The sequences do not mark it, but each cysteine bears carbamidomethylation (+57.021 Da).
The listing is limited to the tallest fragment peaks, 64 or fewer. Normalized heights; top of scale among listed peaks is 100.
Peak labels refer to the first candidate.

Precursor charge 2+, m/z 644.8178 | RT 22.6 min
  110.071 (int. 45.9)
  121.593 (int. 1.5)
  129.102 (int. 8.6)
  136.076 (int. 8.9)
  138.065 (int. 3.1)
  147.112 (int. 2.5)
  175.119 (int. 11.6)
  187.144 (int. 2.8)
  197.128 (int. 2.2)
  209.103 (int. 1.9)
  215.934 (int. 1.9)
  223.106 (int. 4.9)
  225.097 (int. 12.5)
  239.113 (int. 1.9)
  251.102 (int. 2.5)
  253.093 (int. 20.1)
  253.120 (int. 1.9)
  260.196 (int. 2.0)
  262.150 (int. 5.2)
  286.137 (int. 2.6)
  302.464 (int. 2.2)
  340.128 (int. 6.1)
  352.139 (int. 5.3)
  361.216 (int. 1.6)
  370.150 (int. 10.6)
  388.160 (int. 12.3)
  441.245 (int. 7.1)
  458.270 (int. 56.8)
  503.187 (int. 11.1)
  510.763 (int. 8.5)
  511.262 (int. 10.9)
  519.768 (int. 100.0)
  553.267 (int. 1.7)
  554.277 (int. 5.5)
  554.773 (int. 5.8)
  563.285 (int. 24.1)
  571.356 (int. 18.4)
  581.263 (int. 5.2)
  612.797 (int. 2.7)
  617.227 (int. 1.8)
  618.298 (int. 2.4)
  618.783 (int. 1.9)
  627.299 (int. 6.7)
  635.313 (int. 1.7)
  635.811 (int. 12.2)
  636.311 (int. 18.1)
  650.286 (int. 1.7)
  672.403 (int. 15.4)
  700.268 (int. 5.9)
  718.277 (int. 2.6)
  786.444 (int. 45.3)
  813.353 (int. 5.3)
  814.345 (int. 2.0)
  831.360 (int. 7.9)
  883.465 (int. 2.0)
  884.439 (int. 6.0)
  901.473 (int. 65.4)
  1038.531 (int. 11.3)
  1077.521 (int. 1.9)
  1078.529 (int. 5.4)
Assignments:
175.12 → y1
262.15 → y2
361.22 → y3
458.27 → y4
571.36 → y5
672.40 → y6
786.44 → y7
901.47 → y8
1038.53 → y9
519.77 → y9^2+
563.29 → y10^2+
251.10 → b2
388.16 → b3
503.19 → b4
617.23 → b5
718.28 → b6
831.36 → b7
441.25 → y4-NH3
883.47 → y8-H2O
884.44 → y8-NH3
510.76 → y9-H2O^2+
554.28 → y10-H2O^2+
554.77 → y10-NH3^2+
370.15 → b3-H2O
700.27 → b6-H2O
813.35 → b7-H2O
223.11 → a2
635.81 → precursor-H2O^2+
197.13 → internal PV
225.10 → internal SH
253.09 → internal HD
110.07 → immonium H
136.08 → immonium Y
636.31 → precursor-H2O^2+ 13C
Possible peptides:
* YSHDNTLPVSR (99%)
PTMs: none
Calculated monoisotopic mass: 1287.6208 Da
Bond coverage: 10 of 10
From protein: Proteasome subunit alpha type (100118637, A0A7M7GCB5)

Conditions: Species of origin: Nasonia vitripennis. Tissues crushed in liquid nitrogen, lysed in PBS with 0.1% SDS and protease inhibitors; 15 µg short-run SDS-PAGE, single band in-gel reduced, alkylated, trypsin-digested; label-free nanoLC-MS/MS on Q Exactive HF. Cleaved with trypsin. Which instrument? Q Exactive HF.